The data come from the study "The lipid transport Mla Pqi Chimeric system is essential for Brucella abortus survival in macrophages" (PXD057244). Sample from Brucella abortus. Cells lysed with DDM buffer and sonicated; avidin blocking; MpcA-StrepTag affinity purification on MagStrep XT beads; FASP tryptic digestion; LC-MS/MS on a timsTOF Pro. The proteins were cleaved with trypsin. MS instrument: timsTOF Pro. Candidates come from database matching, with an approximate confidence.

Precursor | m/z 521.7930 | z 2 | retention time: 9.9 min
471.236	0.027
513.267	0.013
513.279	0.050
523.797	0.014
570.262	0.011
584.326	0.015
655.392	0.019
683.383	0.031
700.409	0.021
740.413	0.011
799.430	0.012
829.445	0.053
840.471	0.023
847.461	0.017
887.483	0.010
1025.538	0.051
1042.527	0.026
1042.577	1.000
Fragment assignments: 700.409 [y6]; 829.445 [y7 +E]; 471.236 [b4]; 584.326 [b5 +L]; 683.383 [b6 +V]; 740.413 [b7 +G]; 655.392 [a6]; 513.279 [p-NH3(2+)]; 1042.577 [p]
Candidate: RGEQLVGQR (good, 90%)
Formula: C42H75N17O14 | Theoretical neutral mass: 1041.5679 Da | Matched intensity: 87% | Bonds covered: 6 of 8 | Species: Brucella abortus | Observed mass: 1041.571 Da | Order not shown by the fragments: R1-G2, Q8-R9